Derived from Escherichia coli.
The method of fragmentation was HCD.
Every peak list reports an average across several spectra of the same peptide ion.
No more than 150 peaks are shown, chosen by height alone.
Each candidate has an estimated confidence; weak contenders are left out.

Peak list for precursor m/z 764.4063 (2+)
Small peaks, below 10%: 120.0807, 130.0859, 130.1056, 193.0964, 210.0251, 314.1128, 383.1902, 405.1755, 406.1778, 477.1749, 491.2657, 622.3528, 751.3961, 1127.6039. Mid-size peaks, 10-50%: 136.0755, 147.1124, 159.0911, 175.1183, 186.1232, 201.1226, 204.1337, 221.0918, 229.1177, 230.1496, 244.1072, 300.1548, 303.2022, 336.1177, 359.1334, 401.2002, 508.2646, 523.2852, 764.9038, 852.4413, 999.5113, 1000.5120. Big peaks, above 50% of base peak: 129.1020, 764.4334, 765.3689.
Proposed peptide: VEATKFTEVGYVGK (prob. 99%)
Modifications: none
Calculated monoisotopic mass: 1526.7981 Da
Share of listed intensity explained: 59%
Bonds covered: 11 of 13
Organism: Escherichia coli
Residues the ladder does not order: V1-E2, G10-Y11
Fragment matches:
m/z 147.1124: y1 +K
m/z 204.1337: y2 +G
m/z 303.2022: y3 +V
m/z 523.2852: y5 +GY
m/z 622.3528: y6 +V
m/z 751.3961: y7 +E
m/z 852.4413: y8 +T
m/z 999.5113: y9 +F
m/z 1127.6039: y10 +K
m/z 229.1177: b2 +VE
m/z 300.1548: b3 +A
m/z 401.2002: b4 +T
m/z 129.1020: y1-H2O
m/z 130.0859: y1-NH3
m/z 186.1232: y2-H2O
m/z 383.1902: b4-H2O
m/z 201.1226: a2
m/z 193.0964: int. GY-CO
m/z 221.0918: int. GY
m/z 230.1496: int. TK
m/z 120.0807: F immonium
m/z 136.0755: Y immonium
m/z 130.1056: y1-H2O+i
m/z 1000.5120: y9+i